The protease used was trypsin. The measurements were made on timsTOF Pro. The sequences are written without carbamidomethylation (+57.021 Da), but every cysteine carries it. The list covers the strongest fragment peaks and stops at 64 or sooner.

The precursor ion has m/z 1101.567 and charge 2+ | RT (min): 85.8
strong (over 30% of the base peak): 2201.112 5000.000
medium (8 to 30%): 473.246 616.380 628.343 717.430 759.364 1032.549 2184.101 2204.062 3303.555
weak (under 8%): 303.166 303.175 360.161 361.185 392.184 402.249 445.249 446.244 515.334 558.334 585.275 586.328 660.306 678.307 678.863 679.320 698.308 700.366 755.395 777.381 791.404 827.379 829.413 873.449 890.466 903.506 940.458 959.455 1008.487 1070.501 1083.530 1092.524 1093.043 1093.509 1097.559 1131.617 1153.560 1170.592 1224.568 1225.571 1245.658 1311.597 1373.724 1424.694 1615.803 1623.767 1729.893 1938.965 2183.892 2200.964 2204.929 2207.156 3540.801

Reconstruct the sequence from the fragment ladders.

The neutral mass is 2201.119 Da for the 2+ precursor at m/z 1101.567.

We read the y series from the C-terminus, starting from water plus a proton (19.018):
y2 303.175: +284.157 = a gap (could be Q + R, in either order)
y3 402.249: +99.074 = V
y4 515.334: +113.085 = L/I
y5 616.380: +101.046 = T
y6 717.430: +101.050 = T
y7 903.506: +186.076 = W
y8 1032.549: +129.043 = E
y9 1131.617: +99.068 = V
y10 1245.658: +114.041 = N
y11 1373.724: +128.066 = Q
y(n) 1729.893: +356.169 = an open gap
What remains between the final y ion and the whole peptide (MH+)? 472.23 = an open gap

b series, reading in from the N-terminus, initial value a proton (1.007):
b(n) 360.161: +359.154 = an open gap
b(n) 473.246: +113.085 = L/I
b(n) 586.328: +113.082 = L/I
b(n) 700.366: +114.038 = N
b(n) 829.413: +129.047 = E
b(n) 1170.592: +341.179 = an open gap

Sequence with mass gaps: <gap 359.154>LLNEQNVEWTTLV<gap 284.157>. Leu and Ile weigh the same, so both are written L.

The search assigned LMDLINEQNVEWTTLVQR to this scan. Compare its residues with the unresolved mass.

359.154: LMD, 359.151 by calculation
284.157: QR, 284.160 by calculation
Peptide mass: 2201.115 Da (calculated).

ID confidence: almost certain, 99%
Assignments:
303.175  y2+
360.161  b3+
402.249  y3+
445.249  a4+
473.246  b4+
515.334  y4+
558.334  a5+
586.328  b5+
616.380  y5+
700.366  b6+
717.430  y6+
829.413  b7+
903.506  y7+
940.458  b8-NH3+
1032.549  y8+
1093.043  parent-NH3++
1131.617  y9+
1153.560  b10-NH3+
1170.592  b10+
1245.658  y10+
1373.724  y11+
1729.893  y14+